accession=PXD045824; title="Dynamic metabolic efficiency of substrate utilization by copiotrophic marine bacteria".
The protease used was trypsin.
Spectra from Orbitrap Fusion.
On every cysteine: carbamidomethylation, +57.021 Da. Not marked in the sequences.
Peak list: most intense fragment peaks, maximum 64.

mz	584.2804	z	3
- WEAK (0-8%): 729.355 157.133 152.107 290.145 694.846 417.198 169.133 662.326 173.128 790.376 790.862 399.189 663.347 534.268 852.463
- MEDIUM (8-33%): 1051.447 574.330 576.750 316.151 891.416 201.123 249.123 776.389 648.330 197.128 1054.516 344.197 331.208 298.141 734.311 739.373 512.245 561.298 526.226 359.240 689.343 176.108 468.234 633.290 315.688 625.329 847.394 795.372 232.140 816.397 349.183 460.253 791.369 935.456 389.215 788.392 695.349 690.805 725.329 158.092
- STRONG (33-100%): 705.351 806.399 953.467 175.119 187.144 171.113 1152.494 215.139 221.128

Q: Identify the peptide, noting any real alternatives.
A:
1. AVLSDITCDSDGKVDR [99%]

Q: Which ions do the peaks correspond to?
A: 175.119 = y1+, 171.113 = b2+, 1152.494 = y10+, 1051.447 = y9+, 574.330 = y5+, 576.750 = y10++, 316.151 = internal LSD, 891.416 = y8+, 776.389 = y7+, 298.141 = internal LSD-H2O, 526.226 = y9++, 633.290 = y11++, 791.369 = y14++ isotope, 389.215 = y3+, 690.805 = y12++, 158.092 = y1-NH3+, 290.145 = y2+, 417.198 = internal SDIT, 790.862 = y14++

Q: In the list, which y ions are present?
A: y1, y2, y3, y5, y7, y8, y9, y10, y11, y12 and y14.

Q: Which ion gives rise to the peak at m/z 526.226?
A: Ion: y9++. m/z: 526.226. Corresponds to the last 9 residues (CDSDGKVDR), charge 2+.